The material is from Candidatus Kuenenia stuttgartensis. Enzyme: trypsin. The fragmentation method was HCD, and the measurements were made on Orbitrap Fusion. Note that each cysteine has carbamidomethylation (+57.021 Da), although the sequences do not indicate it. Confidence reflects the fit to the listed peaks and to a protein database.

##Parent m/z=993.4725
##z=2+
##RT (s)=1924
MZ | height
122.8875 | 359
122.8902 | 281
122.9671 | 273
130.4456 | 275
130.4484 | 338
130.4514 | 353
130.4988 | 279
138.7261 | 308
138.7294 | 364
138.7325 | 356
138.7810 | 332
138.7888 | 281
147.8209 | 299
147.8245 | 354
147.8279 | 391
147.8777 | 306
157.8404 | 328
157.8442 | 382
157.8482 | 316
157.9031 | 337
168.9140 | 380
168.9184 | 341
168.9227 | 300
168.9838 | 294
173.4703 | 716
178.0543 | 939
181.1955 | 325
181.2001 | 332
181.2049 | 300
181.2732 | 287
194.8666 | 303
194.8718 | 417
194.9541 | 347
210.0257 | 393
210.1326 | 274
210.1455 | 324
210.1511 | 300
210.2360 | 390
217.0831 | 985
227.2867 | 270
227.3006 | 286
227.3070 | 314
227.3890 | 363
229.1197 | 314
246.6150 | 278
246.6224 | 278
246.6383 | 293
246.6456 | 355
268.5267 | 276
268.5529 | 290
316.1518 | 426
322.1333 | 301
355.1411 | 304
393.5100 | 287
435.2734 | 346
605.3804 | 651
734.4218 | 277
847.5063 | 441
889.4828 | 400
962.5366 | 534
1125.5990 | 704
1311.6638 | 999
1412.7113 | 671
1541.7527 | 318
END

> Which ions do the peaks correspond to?
435.2734  y3 +FIR
605.3804  y5 +GL
734.4218  y6 +E
847.5063  y7 +L
962.5366  y8 +D
1125.5990  y9 +Y
1311.6638  y11 +GE
1412.7113  y12 +T
1541.7527  y13 +E
217.0831  b2 +SE
316.1518  b3 +V

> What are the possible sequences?
* SEVEETGEYDLEGLFIR: very strong, 99%